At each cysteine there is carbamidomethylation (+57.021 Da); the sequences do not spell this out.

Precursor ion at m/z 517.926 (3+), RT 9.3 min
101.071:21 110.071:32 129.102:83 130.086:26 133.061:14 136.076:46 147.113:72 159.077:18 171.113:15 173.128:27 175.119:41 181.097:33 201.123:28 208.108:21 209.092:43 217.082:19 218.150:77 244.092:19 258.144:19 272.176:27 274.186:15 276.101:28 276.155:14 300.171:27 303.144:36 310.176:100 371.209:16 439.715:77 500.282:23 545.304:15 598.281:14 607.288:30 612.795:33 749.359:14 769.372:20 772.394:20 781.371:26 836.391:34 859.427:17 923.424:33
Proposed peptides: {"QPIGTSAQTDKDYK": "probable, 90%"}
Modified residues: none
Matched intensity: 40%
Cleavages seen: 4 of 13
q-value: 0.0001
Organism: Arabidopsis thaliana
Observed mass: 1550.756 Da
Order not fixed by the main ion series: Q1-I3, G4-Q8, T9-D12
Matched peaks: 101.071 = a1, 129.102 = y1-18, 130.086 = y1-17, 136.076 = Imm-Y, 147.113 = y1, 208.108 = b2-18, 209.092 = b2-17, 310.176 = y2, 598.281 = y11-18^2, 607.288 = y11^2, 612.795 = b12-18^2, 769.372 = y6

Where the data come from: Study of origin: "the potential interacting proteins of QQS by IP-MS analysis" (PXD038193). The sample comes from Arabidopsis thaliana. Conditions of this sample: material: anthers; time: flower stage 12-15; genotype: wild type; extract: anti-FLAG immunoprecipitation. The protease used was trypsin. Acquisition details: instrument LTQ, fragmentation HCD.